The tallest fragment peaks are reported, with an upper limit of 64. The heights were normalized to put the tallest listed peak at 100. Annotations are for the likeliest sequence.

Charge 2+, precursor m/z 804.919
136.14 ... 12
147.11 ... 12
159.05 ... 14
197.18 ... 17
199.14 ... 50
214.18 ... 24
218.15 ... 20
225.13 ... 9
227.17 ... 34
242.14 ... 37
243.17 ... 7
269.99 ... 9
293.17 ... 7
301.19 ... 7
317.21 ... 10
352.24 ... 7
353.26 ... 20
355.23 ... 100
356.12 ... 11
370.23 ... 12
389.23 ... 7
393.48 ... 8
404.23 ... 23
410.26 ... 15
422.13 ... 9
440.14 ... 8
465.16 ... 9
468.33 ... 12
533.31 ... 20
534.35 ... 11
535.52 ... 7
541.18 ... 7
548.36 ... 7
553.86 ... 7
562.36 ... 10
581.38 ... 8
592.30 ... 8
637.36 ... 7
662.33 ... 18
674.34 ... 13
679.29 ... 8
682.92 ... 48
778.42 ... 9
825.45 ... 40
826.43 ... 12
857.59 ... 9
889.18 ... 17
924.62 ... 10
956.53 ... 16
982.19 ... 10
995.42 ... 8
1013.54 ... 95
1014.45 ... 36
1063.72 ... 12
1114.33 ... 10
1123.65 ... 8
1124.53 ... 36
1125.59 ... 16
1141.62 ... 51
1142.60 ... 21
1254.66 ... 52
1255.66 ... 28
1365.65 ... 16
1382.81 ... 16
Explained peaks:
  136.14 Imm-Y
  147.11 y1
  199.14 a2
  218.15 y2
  227.17 b2
  317.21 y3
  355.23 b3
  356.12 b3 13C
  404.23 y4
  468.33 b4
  533.31 y5
  562.36 y10-H2O²⁺
  662.33 y6
  682.92 y12-H2O²⁺
  825.45 y7
  826.43 y7 13C
  956.53 y8
  995.42 y9-H2O
  1013.54 y9
  1014.45 y9 13C
  1123.65 y10-H2O
  1124.53 y10-NH3
  1125.59 y10-NH3 13C
  1141.62 y10
  1142.60 y10 13C
  1254.66 y11
  1255.66 y11 13C
  1365.65 y12-NH3
  1382.81 y12
ID: LLQLQGMYEESVAK
Confidence in the match: 99%
PTMs: none
Molecular formula: C71H117N17O23S
Calculated mass: 1607.8229 Da
Explained intensity: 68%
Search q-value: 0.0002
Source protein: TPR repeat-containing protein (MCON_0165, F4BUJ2)
Measured neutral mass: 1607.823 Da
Residues the ladder does not order: none

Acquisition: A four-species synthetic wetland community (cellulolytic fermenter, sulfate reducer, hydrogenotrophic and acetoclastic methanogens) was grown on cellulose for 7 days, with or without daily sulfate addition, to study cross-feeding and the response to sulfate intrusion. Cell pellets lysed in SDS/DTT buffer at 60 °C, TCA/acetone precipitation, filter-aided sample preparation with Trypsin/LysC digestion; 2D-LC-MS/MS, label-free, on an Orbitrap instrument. Conditions of this sample: organism: Ruminiclostridium cellulolyticum + Desulfovibrio vulgaris + Methanospirillum hungatei + Methanosaeta concilii; strain: H10 + Hildenborough + JF-1 + GP6; material: cells (quad-culture cell pellet); medium: modified VM medium with 10 g/L cellulose. Protease used: trypsin. Note that the data were acquired on LTQ Orbitrap Elite with HCD fragmentation. Fragments were measured at unit resolution, so match them within 0.5 m/z.